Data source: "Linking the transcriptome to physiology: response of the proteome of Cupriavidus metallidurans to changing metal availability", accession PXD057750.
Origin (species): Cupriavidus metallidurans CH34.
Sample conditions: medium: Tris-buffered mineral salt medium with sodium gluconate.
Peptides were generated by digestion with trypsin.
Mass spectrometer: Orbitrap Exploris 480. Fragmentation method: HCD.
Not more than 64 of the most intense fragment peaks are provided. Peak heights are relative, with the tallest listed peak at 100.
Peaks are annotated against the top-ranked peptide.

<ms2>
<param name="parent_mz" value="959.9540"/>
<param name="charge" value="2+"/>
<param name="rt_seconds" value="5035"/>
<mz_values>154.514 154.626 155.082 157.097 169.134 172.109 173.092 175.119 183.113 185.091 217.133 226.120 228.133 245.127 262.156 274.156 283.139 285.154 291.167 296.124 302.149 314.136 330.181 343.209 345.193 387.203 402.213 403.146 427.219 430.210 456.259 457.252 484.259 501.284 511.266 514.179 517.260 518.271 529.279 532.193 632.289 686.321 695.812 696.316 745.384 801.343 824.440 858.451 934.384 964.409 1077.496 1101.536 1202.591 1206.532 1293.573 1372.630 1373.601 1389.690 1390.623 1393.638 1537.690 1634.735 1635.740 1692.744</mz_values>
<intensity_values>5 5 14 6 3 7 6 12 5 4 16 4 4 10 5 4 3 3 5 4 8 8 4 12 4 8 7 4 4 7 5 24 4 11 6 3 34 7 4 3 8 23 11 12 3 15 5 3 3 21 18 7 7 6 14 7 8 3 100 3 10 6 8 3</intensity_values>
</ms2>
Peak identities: y1 175.119, y3 343.209, y4 457.252, y6 686.321, y7 801.343, y8 964.409, y9 1077.496, y10 1206.532, y11 1293.573, y12 1390.623, y12++ 695.812, y13 1537.690, y14 1634.735, b2 157.097, b3 228.133, b4 285.154, b6 529.279, y12-H2O 1372.630, y12-NH3 1373.601, b6-H2O 511.266, a6 501.284, int GP 155.082, int PS 185.091, int PF-CO 217.133, int AGP 226.120, int PF 245.127, int NPA 283.139, int PSE-H2O 296.124, int GPF 302.149, int PSE 314.136, int PSEL 427.219, y12++ M+1 696.316, y14 M+1 1635.740
Best match: VGAGPFPSELYDNDNPAR (confident)
PTMs: none
Elemental formula: C84H123N23O29
Share of listed intensity explained: 70%
Backbone bonds with an ion: 14 of 17
Protein's organism: Cupriavidus metallidurans
Residues the ladder does not order: V1-G2, N13-D14, P16-A17